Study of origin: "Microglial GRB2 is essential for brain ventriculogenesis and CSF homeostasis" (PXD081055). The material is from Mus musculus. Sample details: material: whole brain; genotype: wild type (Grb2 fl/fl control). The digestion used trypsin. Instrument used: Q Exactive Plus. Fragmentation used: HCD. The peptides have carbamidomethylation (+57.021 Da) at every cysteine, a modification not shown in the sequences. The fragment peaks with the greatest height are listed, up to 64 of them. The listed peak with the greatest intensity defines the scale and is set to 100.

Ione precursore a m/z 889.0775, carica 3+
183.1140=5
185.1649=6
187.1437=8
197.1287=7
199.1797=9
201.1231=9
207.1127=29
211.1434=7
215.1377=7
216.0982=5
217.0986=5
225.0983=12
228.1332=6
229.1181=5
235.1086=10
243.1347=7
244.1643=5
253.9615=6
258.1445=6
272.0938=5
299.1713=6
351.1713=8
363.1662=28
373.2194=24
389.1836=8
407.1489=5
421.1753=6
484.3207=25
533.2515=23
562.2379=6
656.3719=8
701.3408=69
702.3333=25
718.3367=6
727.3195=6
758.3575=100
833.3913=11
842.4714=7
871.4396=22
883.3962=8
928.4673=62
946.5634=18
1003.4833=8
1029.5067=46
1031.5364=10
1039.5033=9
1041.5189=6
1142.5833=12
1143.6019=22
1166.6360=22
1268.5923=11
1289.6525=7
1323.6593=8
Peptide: SFQYADIYEQMM(ox)LTGLGPACPTR
Assignment confidence: 65%
Not ruled out: SFQYADIYEQM(ox)MLTGLGPACPTR (35%)
Protein's organism: Mus musculus
Fragment assignments for the first candidate:
183.1140=5 = none
185.1649=6 = none
187.1437=8 = internal-LT-CO
197.1287=7 = internal-LT-H2O
199.1797=9 = none
201.1231=9 = internal-DI-CO
207.1127=29 = a2
211.1434=7 = none
215.1377=7 = internal-LT
216.0982=5 = none
217.0986=5 = b2-H2O
225.0983=12 = none
228.1332=6 = internal-GLG
229.1181=5 = internal-DI
235.1086=10 = b2
243.1347=7 = none
244.1643=5 = none
253.9615=6 = none
258.1445=6 = none
272.0938=5 = none
299.1713=6 = none
351.1713=8 = y6++
363.1662=28 = b3
373.2194=24 = y3
389.1836=8 = none
407.1489=5 = none
421.1753=6 = none
484.3207=25 = none
533.2515=23 = y4
562.2379=6 = none
656.3719=8 = none
701.3408=69 = y6
702.3333=25 = y13-NH3++
718.3367=6 = none
727.3195=6 = none
758.3575=100 = y7
833.3913=11 = none
842.4714=7 = none
871.4396=22 = y8
883.3962=8 = precursor-NH3+++
928.4673=62 = y9
946.5634=18 = none
1003.4833=8 = none
1029.5067=46 = y10
1031.5364=10 = none
1039.5033=9 = none
1041.5189=6 = none
1142.5833=12 = y11
1143.6019=22 = none
1166.6360=22 = none
1268.5923=11 = none
1289.6525=7 = y12
1323.6593=8 = none